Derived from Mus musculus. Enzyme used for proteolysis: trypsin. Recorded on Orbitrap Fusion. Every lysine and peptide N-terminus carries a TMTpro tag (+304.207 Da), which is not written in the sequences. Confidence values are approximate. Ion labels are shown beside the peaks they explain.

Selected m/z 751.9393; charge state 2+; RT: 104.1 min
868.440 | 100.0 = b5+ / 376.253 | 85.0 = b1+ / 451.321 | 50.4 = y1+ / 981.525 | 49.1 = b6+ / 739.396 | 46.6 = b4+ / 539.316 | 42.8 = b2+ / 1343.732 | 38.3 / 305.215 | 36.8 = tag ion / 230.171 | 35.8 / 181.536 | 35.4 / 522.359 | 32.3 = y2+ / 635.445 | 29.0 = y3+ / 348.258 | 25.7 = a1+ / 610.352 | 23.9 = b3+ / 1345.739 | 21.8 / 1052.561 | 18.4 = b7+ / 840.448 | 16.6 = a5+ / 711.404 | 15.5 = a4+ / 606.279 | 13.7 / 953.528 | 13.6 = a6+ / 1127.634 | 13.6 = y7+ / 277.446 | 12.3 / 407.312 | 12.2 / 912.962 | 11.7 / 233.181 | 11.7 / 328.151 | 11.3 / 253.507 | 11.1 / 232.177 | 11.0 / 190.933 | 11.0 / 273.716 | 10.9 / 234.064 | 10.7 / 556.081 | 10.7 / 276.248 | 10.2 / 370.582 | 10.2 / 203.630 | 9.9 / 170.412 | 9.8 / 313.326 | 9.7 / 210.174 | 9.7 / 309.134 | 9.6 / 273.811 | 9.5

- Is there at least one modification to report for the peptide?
  None.

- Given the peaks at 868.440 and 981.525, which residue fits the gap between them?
  The peaks are 113.085 apart, matching leucine or isoleucine (L/I) with residue mass 113.084.

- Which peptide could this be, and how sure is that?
  AYAEELAK
Confidence: high
Close rivals: none in contention

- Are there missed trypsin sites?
  Count: 0.

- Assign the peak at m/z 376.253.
  You are looking at b1+ at m/z 376.253, which corresponds to the first residue (A), charge 1+.